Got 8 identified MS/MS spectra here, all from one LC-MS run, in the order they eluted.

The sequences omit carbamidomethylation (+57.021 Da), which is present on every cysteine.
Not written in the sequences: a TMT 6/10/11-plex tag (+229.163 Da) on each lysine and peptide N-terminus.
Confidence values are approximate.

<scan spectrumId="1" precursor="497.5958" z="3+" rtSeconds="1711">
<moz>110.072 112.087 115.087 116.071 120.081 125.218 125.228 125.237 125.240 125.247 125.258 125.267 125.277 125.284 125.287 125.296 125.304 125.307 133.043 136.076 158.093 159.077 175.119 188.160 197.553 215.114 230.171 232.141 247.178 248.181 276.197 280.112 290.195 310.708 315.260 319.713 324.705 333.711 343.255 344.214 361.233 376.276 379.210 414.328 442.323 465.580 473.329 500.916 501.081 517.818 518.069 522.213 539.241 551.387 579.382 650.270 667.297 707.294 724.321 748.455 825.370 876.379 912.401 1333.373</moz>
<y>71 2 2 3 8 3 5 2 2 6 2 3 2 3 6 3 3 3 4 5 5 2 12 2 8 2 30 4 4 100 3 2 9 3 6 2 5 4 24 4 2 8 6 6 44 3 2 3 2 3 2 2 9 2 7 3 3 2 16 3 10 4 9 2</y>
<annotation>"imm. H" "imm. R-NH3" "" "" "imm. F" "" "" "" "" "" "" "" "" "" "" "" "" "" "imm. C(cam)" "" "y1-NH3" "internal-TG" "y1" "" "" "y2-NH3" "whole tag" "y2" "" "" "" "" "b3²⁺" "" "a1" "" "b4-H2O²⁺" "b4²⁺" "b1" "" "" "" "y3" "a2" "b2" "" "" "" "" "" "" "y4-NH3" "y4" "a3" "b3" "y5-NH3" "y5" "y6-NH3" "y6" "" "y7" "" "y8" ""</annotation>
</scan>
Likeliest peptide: LVHSTGQCFGR
Confidence: 0.99
PTMs: only the fixed ones
Formula: C61[13C]4H104N19[15N]O18S
Intensity explained: 59%
Measured neutral mass: 1489.766 Da

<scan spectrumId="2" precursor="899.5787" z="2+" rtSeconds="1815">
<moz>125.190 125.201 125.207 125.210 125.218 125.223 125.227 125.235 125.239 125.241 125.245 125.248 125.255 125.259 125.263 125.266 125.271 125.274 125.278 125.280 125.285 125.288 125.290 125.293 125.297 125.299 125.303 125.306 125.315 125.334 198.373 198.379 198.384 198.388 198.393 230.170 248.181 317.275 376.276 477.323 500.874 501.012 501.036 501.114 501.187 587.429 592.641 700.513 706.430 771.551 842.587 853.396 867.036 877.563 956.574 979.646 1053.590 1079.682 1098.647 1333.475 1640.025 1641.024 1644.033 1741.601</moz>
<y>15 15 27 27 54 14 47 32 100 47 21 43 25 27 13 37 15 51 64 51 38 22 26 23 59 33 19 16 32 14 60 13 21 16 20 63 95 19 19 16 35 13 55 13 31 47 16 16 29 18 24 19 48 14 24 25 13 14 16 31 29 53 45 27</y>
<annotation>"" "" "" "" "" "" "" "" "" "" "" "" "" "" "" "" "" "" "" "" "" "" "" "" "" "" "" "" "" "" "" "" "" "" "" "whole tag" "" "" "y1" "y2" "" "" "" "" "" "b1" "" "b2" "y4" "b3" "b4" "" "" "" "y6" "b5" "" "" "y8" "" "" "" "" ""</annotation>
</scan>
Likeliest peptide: KIAAHLTQTK
Confidence: 0.90
PTMs: only the fixed ones
Formula: C73[13C]12H147N18[15N]3O20
Intensity explained: 15%
Taxon: Gadus morhua
Measured neutral mass: 1797.143 Da

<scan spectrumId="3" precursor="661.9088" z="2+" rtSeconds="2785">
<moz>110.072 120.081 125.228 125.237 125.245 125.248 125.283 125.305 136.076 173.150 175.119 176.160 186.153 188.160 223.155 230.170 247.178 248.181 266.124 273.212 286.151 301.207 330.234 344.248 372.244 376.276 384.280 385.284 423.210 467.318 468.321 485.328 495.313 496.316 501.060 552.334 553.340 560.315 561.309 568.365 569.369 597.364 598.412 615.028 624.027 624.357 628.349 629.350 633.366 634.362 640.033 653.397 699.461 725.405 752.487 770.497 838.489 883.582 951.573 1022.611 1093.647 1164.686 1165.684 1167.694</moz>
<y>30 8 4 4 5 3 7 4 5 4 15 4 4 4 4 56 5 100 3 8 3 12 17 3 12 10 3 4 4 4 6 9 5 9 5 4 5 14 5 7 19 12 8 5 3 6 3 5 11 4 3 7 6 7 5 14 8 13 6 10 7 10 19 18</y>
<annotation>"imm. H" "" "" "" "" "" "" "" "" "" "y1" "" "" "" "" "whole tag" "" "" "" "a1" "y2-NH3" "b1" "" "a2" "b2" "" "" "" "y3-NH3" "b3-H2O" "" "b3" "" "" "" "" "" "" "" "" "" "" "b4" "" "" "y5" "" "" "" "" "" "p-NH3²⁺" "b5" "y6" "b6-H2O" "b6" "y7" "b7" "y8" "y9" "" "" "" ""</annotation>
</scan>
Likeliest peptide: AALLTALHQR
Confidence: 0.99
PTMs: only the fixed ones
Formula: C56[13C]4H104N17[15N]O15
Intensity explained: 39%
Measured neutral mass: 1321.803 Da

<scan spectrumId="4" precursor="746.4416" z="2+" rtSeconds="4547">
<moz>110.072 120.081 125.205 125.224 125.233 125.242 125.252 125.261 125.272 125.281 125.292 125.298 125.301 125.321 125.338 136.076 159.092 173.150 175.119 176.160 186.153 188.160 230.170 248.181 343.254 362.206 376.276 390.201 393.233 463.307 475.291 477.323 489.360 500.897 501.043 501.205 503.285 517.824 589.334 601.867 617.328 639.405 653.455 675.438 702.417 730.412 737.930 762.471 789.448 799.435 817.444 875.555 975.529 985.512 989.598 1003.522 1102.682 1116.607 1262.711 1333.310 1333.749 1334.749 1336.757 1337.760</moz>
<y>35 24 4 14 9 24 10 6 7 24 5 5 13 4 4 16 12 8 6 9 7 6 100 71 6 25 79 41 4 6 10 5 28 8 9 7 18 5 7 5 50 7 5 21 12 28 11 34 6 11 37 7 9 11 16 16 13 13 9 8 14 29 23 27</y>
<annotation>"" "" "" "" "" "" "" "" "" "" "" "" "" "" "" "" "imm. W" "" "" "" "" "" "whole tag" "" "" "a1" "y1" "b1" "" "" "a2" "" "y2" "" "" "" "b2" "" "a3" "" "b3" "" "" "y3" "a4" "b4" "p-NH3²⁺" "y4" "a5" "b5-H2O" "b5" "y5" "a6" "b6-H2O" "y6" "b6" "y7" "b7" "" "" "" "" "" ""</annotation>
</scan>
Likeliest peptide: CLNLSWIK
Confidence: 0.99
PTMs: only the fixed ones
Formula: C63[13C]8H116N14[15N]2O16S
Intensity explained: 56%
Taxon: Gadus morhua
Measured neutral mass: 1490.869 Da

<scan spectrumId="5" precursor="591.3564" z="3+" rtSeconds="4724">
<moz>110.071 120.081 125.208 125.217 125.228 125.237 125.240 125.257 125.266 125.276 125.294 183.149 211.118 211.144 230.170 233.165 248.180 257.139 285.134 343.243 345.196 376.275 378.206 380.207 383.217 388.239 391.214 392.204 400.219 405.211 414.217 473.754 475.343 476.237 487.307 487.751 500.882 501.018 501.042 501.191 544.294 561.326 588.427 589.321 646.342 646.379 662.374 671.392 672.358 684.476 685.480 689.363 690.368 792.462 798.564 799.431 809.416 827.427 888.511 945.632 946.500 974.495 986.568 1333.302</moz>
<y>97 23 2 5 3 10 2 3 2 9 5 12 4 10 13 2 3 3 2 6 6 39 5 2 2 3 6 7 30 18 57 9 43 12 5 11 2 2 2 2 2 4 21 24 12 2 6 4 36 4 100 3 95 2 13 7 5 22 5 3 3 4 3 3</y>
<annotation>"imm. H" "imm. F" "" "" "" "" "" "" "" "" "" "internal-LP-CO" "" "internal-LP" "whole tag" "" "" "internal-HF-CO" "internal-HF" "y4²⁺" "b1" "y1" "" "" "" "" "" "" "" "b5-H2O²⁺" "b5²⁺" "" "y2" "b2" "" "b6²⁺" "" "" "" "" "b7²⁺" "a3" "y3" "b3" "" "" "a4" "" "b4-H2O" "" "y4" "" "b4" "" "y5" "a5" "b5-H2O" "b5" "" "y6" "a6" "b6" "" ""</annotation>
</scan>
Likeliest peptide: DMLTHFLPLVK
Confidence: 0.99
PTMs: only the fixed ones
Formula: C78[13C]8H140N16[15N]2O19S
Intensity explained: 81%
Taxon: Gadus morhua
Measured neutral mass: 1771.047 Da

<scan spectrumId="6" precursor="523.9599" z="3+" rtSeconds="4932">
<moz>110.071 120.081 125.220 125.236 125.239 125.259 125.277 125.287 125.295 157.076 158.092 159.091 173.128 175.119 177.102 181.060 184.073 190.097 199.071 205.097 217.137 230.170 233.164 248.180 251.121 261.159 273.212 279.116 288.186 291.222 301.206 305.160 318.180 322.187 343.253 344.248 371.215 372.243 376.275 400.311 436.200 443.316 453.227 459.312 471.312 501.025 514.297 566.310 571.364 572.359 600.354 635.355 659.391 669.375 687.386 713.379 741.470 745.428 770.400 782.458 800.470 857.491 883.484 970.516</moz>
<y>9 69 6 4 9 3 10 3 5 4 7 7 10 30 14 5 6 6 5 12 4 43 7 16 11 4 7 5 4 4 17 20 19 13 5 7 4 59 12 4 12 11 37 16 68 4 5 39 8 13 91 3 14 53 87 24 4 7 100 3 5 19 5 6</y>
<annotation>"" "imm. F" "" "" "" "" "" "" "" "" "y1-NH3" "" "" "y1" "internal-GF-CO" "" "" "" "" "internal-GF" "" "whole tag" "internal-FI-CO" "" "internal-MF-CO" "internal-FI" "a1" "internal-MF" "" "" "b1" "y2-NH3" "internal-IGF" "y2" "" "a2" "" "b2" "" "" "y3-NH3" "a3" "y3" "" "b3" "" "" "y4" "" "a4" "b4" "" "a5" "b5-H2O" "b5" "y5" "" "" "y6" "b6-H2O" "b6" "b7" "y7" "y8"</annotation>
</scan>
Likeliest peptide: AAVESIGFIMFR
Confidence: 0.99
PTMs: only the fixed ones
Formula: C70[13C]4H117N16[15N]O18S
Intensity explained: 83%
Measured neutral mass: 1568.858 Da

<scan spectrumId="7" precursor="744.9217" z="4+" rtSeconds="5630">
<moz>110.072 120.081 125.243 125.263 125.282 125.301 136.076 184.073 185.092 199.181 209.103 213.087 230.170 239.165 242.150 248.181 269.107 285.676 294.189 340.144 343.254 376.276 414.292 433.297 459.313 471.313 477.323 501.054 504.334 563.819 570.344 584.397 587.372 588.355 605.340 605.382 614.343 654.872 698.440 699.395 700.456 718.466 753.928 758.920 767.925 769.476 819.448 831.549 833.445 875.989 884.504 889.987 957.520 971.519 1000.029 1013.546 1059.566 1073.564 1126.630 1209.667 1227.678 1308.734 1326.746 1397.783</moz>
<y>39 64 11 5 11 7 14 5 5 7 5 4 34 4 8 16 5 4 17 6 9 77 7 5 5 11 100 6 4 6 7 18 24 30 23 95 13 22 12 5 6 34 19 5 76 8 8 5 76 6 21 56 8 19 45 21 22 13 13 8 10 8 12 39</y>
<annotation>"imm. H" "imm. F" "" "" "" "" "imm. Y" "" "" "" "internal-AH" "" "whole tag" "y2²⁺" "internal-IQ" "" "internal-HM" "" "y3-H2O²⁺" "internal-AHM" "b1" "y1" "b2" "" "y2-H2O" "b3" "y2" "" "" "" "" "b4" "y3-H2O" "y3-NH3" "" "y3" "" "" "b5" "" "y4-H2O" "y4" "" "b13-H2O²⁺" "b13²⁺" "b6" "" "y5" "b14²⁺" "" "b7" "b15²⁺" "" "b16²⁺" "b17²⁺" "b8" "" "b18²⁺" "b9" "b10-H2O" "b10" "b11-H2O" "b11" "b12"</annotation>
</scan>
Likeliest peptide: LAGINADELTVAHMLYGFLIQTK
Confidence: 0.99
PTMs: only the fixed ones
Formula: C131[13C]8H224N30[15N]2O37S
Intensity explained: 82%
Taxon: Gadus morhua
Measured neutral mass: 2975.658 Da

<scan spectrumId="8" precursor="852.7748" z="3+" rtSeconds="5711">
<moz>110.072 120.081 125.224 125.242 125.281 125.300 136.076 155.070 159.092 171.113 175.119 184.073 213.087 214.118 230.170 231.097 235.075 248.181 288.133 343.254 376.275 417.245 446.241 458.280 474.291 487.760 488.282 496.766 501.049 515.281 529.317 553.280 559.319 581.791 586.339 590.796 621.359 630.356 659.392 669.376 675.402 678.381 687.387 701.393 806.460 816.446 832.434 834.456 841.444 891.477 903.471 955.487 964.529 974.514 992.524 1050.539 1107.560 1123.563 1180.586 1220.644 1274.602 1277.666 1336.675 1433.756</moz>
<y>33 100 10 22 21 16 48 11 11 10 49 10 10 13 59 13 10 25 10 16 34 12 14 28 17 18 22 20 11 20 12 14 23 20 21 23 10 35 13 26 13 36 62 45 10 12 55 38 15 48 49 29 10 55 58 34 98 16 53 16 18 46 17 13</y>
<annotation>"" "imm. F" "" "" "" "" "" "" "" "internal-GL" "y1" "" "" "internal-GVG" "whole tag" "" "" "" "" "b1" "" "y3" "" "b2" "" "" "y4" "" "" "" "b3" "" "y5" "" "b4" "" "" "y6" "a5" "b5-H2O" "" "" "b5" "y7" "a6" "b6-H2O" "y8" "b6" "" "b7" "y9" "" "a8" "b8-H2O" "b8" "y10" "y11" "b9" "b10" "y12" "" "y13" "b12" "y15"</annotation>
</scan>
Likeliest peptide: LDAGTFGTMGVGLGFAMAAAALER
Confidence: 0.99
PTMs: only the fixed ones
Formula: C110[13C]4H183N28[15N]O33S2
Intensity explained: 68%
Taxon: Gadus morhua
Measured neutral mass: 2555.303 Da

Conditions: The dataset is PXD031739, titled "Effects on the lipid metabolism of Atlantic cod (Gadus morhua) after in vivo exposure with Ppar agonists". The specimen is from Gadus morhua. Liver lysed in urea, trypsin digested, TMT 10-plex labelled, high-pH reversed-phase fractionated into 8 fractions, 2-hour nano-LC gradient, Q Exactive HF. The sample: material: liver. Cleavage enzyme: trypsin. These are HCD spectra.